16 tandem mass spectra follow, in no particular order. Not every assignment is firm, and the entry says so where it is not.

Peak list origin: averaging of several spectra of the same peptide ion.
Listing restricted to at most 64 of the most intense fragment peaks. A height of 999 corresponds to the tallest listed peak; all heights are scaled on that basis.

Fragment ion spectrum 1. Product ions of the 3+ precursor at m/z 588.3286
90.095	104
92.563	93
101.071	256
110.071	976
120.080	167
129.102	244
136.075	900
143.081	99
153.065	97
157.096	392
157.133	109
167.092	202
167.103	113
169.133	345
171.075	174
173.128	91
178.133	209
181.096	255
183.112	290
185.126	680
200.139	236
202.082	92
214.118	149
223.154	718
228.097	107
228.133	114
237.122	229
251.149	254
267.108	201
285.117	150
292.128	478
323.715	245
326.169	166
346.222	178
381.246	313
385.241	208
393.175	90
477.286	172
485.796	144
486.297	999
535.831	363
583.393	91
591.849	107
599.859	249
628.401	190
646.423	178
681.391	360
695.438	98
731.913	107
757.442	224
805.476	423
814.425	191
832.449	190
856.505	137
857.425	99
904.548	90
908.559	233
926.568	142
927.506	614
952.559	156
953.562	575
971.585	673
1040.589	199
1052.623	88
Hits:
1. VGGSTYQVPVEVR[+10.0083]PVR[+10.0083]: secure
Matched intensity: 45%; Bonds covered: 11 of 15; Taxon: Escherichia coli
Peak annotations: imm. Q (101.071), a2 (129.102), imm. Y (136.075), b2 (157.096), y1 (185.126), internal QV-CO (200.139), internal GGS (202.082), b3 (214.118), internal QV (228.133), internal YQ (292.128), y5 2+ (323.715), internal PVE (326.169), y3 (381.246), internal TYQ (393.175), y8-H2O 2+ (477.286), y8 2+ (486.297), y9 2+ (535.831), y10 2+ (599.859), y5 (646.423), y11 2+ (681.391), y12 2+ (731.913), y15 2+ (832.449), y8 (971.585)

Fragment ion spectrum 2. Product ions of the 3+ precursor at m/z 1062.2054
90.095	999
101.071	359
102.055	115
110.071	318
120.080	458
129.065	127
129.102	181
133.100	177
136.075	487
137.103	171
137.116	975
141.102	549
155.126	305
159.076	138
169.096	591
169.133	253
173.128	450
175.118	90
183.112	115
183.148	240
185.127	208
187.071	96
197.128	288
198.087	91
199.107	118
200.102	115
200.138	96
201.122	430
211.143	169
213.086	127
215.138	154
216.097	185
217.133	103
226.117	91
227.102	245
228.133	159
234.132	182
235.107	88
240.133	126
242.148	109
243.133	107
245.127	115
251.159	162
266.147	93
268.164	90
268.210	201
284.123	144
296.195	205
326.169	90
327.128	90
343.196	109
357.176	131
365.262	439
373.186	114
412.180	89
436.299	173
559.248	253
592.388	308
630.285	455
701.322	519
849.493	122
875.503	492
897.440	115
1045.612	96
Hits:
1. SLLTNETSELDLLDQR[+10.0083]PFDQTDFDILK[+8.0142]: uncertain
Peak annotations: imm. Q (101.071), imm. E (102.055), imm. F (120.080), y1-H2O (137.116), y1 (155.126), a2 (173.128), b2-H2O (183.112), b2 (201.122), y2 (268.210), b3-H2O (296.195)

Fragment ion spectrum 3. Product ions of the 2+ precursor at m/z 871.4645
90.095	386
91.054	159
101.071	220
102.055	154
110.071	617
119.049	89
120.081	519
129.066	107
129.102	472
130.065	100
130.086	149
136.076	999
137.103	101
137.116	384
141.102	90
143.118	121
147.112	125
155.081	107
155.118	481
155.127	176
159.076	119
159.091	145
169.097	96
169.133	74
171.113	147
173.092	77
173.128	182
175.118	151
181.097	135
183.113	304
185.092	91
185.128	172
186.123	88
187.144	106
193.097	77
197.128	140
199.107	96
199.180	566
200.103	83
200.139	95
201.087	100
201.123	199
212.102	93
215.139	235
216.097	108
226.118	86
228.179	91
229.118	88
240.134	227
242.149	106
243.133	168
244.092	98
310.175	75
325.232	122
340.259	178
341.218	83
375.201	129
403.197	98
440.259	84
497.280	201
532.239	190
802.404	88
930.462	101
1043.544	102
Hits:
1. ILLINPTDSDAVGN[+0.9840]AVK[+0.9840]: outside chance
2. ILLIN[+0.9840]PTDSDAVGNAVK[+0.9840]: outside chance
Too few site-determining ions to place the modification firmly.
Peak annotations, taking the likeliest candidate: y1-H2O (130.086), a2 (199.180), b3 (340.259)

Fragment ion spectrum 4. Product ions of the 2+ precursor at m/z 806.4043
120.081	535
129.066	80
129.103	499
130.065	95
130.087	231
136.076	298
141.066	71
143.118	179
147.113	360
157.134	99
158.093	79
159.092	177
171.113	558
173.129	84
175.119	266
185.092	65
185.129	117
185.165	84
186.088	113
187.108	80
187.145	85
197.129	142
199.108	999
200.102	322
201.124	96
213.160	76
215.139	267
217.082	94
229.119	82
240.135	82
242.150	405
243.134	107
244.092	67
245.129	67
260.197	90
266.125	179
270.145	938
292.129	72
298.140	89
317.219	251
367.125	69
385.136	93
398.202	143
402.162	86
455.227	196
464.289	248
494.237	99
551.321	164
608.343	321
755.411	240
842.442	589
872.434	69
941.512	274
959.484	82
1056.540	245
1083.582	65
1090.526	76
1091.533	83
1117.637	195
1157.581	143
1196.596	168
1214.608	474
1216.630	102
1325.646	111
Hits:
1. [+27.9949]-GLAQGTDVSFGSFGLK: secure
Matched intensity: 72%; Bonds covered: 14 of 15; Taxon: Escherichia coli
Peak annotations: imm. F (120.081), y1-H2O (129.103), y1-NH3 (130.087), y1 (147.113), internal LA-CO (157.134), internal QG-CO (158.093), a2 (171.113), internal LA (185.129), internal QG (186.088), internal VS (187.108), b2 (199.108), internal AQ (200.102), internal TD (217.082), a3 (242.150), y2 (260.197), b3 (270.145), internal SFG (292.129), y3 (317.219), b4 (398.202), internal QGTD (402.162), b5 (455.227), y4 (464.289), y5 (551.321), y6 (608.343), y7 (755.411), y8 (842.442), y9 (941.512), y10 (1056.540), y11 (1157.581), y12-H2O (1196.596), y12 (1214.608), y13-NH3 (1325.646)

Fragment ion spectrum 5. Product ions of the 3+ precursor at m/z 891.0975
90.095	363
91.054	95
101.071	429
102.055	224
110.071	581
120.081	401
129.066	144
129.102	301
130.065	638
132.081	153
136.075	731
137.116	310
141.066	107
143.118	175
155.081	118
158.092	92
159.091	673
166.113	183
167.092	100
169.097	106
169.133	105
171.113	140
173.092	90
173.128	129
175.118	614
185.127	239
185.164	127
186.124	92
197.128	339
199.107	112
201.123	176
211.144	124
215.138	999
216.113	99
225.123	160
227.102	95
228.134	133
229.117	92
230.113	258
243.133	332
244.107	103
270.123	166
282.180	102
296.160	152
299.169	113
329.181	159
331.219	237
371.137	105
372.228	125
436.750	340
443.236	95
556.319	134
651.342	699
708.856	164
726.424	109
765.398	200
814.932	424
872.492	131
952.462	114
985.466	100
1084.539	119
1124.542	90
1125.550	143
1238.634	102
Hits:
1. VDPAGR[+31.9898]YFAGTMAEETAP[+31.9898]AVLERR: uncertain
Peak annotations: imm. E (102.055), imm. F (120.081), imm. Y (136.075), y1-NH3 (158.092), y2 2+ (166.113), y1 (175.118), internal AGT (230.113), y2 (331.219), y6 2+ (372.228), y7 2+ (436.750), y3-NH3 (443.236), y4-NH3 (556.319), y6-NH3 (726.424), y7 (872.492)

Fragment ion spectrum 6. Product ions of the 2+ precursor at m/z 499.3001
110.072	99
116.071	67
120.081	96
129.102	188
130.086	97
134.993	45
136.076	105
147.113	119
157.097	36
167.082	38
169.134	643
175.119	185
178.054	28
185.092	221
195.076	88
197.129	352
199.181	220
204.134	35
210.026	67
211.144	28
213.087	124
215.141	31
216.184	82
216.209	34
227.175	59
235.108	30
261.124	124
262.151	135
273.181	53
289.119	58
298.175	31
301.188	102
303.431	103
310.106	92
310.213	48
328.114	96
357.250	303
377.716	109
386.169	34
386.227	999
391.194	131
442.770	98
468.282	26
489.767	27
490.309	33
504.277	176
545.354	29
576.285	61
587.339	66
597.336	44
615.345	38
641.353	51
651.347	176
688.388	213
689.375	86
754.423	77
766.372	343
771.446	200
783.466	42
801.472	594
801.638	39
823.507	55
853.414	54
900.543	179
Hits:
1. PVLTTEPLK: secure
Matched intensity: 35%; Bonds covered: 6 of 8
Peak annotations: y1-H2O (129.102), y1-NH3 (130.086), y1 (147.113), a2 (169.134), b2 (197.129), b3 (310.213), y3 (357.250), y4-H2O (468.282), y5 (587.339), b6 (641.353), y6 (688.388), y7-H2O (783.466), y7 (801.472), y8 (900.543)

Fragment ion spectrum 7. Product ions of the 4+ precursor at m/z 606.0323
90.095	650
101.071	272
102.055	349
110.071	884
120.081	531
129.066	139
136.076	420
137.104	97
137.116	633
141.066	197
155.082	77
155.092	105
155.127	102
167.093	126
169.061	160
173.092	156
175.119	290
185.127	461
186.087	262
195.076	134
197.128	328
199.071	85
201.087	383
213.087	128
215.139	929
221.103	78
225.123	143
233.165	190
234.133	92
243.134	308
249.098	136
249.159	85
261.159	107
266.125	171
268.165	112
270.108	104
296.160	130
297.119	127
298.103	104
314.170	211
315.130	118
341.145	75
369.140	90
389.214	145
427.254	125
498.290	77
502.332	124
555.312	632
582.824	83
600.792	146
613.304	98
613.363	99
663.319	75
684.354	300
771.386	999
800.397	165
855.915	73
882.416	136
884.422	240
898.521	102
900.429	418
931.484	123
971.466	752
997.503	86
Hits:
1. VFTEHQPDCVMHLAAESHVDR: probable
Matched intensity: 19%; Bonds covered: 5 of 20; Taxon: Escherichia coli
Peak annotations: imm. Q (101.071), imm. E (102.055), imm. H (110.071), imm. F (120.081), y1 (175.119), y3 (389.214), y5 (613.304), y8 (884.422), y9 (997.503)

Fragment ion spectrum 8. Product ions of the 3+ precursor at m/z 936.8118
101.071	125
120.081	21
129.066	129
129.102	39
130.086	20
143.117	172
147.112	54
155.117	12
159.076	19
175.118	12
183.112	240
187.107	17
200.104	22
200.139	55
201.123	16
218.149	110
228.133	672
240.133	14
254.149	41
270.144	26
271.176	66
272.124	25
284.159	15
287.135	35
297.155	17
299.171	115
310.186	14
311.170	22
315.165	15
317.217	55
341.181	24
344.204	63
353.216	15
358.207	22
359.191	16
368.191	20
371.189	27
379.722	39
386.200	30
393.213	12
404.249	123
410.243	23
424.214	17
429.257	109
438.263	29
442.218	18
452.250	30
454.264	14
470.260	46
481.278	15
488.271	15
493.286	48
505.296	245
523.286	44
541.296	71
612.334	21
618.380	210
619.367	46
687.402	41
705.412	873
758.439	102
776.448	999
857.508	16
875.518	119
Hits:
1. AGAPFGPGANPM[+15.9949]HGRDQKGAVASLTSVAK: probable
Matched intensity: 79%; Bonds covered: 12 of 28; Taxon: Escherichia coli
Peak annotations: a2 (101.071), imm. F (120.081), b2 (129.066), y1-H2O (129.102), y1-NH3 (130.086), y1 (147.112), internal AS (159.076), internal SV (187.107), b3 (200.104), y2-H2O (200.139), y2-NH3 (201.123), y2 (218.149), internal GAV (228.133), b4 (297.155), internal GAVA (299.171), y3 (317.217), y7-H2O 2+ (344.204), internal TSVA (359.191), y8-H2O 2+ (379.722), y4 (404.249), y9-H2O 2+ (429.257), y9 2+ (438.263), y5-NH3 (488.271), y11-H2O 2+ (493.286), y5 (505.296), y6 (618.380), y7-H2O (687.402), y7 (705.412), y8-H2O (758.439), y8 (776.448), y9-H2O (857.508), y9 (875.518)

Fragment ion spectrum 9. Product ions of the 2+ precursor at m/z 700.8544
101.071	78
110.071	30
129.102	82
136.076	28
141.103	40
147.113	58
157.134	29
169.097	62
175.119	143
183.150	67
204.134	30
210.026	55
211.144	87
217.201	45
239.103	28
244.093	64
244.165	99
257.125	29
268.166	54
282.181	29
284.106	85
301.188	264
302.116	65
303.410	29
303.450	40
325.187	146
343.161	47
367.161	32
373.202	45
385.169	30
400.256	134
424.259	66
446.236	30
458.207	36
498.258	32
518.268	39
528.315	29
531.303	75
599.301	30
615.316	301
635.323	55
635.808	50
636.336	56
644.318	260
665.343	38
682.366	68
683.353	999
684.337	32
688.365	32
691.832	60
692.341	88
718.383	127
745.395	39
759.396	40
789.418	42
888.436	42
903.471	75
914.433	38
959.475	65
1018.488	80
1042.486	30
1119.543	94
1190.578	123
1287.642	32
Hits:
1. LAQQ[+0.9840]AEALENQGK: uncertain
2. LAQ[+0.9840]QAEALENQGK: uncertain
Too few site-determining ions to place the modification firmly.
Taxon: Escherichia coli
Peak annotations, taking the likeliest candidate: imm. Q (101.071), y1-H2O (129.102), y1 (147.113), a2 (157.134), y2 (204.134), y4 (446.236), y12-NH3 2+ (635.808), y12 2+ (644.318), y6 (688.365), precursor-NH3 2+ (692.341), y7 (759.396), y8 (888.436), y9 (959.475), y12 (1287.642)
Likely co-fragmented peptide: LPATDNASLNTQR [z=2] - y1 (175.119), b2 (211.144), b3 (282.181), b5 (498.258), y4 (518.268), y6 (718.383), y7 (789.418), y8 (903.471), y9 (1018.488), y10 (1119.543), y11 (1190.578)

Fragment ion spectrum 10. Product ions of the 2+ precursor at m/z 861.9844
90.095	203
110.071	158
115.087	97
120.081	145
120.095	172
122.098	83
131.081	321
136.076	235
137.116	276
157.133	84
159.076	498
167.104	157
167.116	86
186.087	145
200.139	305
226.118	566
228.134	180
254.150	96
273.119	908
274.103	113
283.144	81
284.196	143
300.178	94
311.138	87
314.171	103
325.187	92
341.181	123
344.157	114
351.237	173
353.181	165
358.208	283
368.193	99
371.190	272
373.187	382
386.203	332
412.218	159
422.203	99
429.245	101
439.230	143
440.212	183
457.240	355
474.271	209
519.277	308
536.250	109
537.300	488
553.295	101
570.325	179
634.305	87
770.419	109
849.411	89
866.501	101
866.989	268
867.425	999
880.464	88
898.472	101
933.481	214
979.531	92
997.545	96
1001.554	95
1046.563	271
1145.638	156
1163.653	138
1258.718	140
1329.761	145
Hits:
1. SANIALVLYK[+8.0142]DGER[+10.0083]R: probable
Matched intensity: 34%; Bonds covered: 5 of 14; Taxon: Escherichia coli
Peak annotations: a2 (131.081), imm. Y (136.076), b2 (159.076), b3 (273.119), internal ALV (284.196), internal GER[+10.0083] (353.181), a4 (358.208), b4-H2O (368.193), b4 (386.203), a5 (429.245), b5-H2O (439.230), b5-NH3 (440.212), b5 (457.240), y8-NH3 2+ (519.277), b6-NH3 (553.295), b6 (570.325)

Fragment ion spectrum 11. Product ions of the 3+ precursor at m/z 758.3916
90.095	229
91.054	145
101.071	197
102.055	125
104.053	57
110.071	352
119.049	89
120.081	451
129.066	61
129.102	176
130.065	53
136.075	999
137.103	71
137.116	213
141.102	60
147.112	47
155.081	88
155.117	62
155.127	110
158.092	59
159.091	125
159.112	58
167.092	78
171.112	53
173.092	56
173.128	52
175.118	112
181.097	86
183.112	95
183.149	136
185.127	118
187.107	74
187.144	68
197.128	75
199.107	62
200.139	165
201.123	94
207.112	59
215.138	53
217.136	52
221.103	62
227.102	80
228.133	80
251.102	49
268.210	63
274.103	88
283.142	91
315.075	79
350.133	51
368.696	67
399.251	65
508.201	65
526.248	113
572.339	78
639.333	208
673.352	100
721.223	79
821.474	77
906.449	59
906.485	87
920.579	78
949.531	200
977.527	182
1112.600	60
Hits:
1. ER[+10.0083]TELPIGAYQVSGEYAMIK[+8.0142]: secure
Matched intensity: 39%; Bonds covered: 10 of 19; Taxon: Escherichia coli
Peak annotations: imm. Q (101.071), a1 (102.055), imm. M (104.053), imm. Y (136.075), y1-H2O (137.116), y1 (155.127), b3 2+ (199.107), y2 (268.210), internal SGE (274.103), internal GEY (350.133), b6 2+ (368.696), y3 (399.251), b4 (526.248), b5 (639.333), y8 (906.449), b8 (906.485), a9 (949.531), b9 (977.527)

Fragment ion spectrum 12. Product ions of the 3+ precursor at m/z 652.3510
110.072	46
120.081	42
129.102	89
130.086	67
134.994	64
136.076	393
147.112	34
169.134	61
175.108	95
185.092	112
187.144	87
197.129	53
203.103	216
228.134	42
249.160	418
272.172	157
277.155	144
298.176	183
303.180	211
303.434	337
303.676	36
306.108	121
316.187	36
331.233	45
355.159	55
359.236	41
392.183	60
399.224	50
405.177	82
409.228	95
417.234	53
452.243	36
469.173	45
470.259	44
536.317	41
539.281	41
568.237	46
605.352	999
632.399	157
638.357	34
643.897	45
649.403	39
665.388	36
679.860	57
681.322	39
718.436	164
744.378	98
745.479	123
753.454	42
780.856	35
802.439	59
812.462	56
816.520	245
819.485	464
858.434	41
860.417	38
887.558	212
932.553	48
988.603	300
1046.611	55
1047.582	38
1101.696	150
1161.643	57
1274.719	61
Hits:
1. LYDW[+3.9949]VLDNITIPVHPR: secure
Matched intensity: 52%; Bonds covered: 10 of 15; Taxon: Escherichia coli
Peak annotations: imm. H (110.072), imm. Y (136.076), internal PV-CO (169.134), internal PV (197.129), internal NI (228.134), a2 (249.160), y2 (272.172), b2 (277.155), y5 2+ (303.180), y5 2+ isotope (303.676), internal DW[+3.9949] (306.108), b3 (392.183), internal DW[+3.9949]V (405.177), y3 (409.228), internal YDW[+3.9949] (469.173), internal YDW[+3.9949]V (568.237), y5 (605.352), b5 (681.322), y6 (718.436), y7 (819.485), y9 (1046.611), y10 (1161.643), y11 (1274.719)

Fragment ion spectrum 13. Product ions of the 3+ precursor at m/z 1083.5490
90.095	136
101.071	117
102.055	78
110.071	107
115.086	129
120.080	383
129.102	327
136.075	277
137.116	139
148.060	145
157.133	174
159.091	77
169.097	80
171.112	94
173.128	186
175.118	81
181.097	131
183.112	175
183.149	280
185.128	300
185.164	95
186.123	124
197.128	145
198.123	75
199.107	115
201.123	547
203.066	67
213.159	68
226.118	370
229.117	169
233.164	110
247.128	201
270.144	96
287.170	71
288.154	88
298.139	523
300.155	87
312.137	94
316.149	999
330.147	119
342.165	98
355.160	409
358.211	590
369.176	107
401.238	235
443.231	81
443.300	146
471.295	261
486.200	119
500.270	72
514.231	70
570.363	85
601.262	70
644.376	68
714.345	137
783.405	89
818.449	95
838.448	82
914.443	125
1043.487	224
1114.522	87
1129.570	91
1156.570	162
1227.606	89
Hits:
1. LSDIAPTMLSLMGMEIPQEM[+57.0215]TGKPLFIVE: outside chance
2. LSDIAPTM[+57.0215]LSLMGMEIPQEMTGKPLFIVE: outside chance
3. LSDIAPTMLSLMGMEIPQEMTGK[+57.0215]PLFIVE: outside chance
4. LSDIAPTMLSLM[+57.0215]GMEIPQEMTGKPLFIVE: outside chance
Too few site-determining ions to place the modification firmly.
Peak annotations, taking the likeliest candidate: imm. Q (101.071), imm. E (102.055), imm. F (120.080), y1 (148.060), a2 (173.128), b2-H2O (183.112), b2 (201.123), y2-H2O (229.117), y2 (247.128), internal APT (270.144), internal TGK (287.170), a3 (288.154), b3-H2O (298.139), internal DIA (300.155), internal PTM-H2O (312.137), b3 (316.149), internal PTM (330.147), internal PQE (355.160), internal PLF (358.211), internal PTML (443.231), internal PLFI (471.295), b5 (500.270), internal PLFIV (570.363)

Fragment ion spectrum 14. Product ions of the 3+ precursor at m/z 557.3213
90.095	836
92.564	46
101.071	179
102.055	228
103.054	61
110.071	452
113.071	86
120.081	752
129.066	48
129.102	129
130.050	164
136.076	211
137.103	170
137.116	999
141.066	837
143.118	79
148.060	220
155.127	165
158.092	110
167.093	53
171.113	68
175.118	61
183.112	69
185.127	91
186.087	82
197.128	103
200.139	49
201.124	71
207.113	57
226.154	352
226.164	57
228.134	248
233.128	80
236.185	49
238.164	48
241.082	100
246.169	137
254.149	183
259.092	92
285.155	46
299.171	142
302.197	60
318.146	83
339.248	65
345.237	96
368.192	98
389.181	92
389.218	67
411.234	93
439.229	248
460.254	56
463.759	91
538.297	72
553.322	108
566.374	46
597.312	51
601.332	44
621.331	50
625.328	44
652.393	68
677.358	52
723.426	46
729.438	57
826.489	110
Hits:
1. TK[+8.0142]ESYKVPYGAVLAK[+8.0142]: probable
Matched intensity: 20%; Bonds covered: 7 of 14; Taxon: Escherichia coli
Peak annotations: imm. E (102.055), imm. Y (136.076), y1-H2O (137.116), y1 (155.127), y2 (226.164), b2 (238.164), y3 (339.248), y6 (566.374), y7 (729.438), y8 (826.489)

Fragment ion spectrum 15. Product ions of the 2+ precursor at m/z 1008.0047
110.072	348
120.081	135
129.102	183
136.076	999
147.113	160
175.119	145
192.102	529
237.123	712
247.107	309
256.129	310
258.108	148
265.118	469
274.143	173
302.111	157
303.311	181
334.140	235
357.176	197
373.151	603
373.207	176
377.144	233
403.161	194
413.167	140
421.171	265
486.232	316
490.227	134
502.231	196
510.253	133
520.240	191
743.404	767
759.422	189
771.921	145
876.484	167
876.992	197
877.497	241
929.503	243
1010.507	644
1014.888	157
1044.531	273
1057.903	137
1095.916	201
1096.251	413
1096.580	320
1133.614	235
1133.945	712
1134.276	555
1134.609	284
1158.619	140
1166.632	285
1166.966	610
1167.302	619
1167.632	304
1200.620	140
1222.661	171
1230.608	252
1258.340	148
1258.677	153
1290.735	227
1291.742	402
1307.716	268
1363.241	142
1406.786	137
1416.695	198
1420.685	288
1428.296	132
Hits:
1. DWALIWWDSVPQETLR: secure
Matched intensity: 16%; Bonds covered: 9 of 15
Peak annotations: y1 (175.119), b2 (302.111), b3 (373.151), b4 (486.232), y6 (743.404), y8 (929.503), y9 (1044.531), y10 (1230.608), y11 (1416.695)

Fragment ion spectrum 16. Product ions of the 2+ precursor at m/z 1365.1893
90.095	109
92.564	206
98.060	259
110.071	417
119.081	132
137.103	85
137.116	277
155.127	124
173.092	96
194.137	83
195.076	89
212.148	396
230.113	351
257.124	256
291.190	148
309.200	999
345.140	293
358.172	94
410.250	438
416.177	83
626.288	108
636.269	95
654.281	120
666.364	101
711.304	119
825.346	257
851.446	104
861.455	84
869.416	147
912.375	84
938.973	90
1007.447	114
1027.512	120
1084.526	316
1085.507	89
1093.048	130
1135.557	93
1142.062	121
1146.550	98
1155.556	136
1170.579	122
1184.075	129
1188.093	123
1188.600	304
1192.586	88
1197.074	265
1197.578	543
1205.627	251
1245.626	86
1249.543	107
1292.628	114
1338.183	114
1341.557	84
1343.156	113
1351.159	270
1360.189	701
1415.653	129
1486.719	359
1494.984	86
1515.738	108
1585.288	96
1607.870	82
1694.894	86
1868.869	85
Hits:
1. TQDATHGNSLSHR[+14.0157]VPGSIGQNQ[+14.0157]TPGK[+14.0157]: probable
Matched intensity: 18%; Bonds covered: 8 of 25; Taxon: Escherichia coli
Peak annotations: imm. H (110.071), b2 (230.113), b3 (345.140), b4 (416.177), a6 (626.288), b6-H2O (636.269), b6 (654.281), b7 (711.304), b8 (825.346), b9 (912.375), b10-H2O (1007.447), b12 (1249.543)

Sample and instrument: Organism of origin: Escherichia coli. Fragmentation mode: HCD.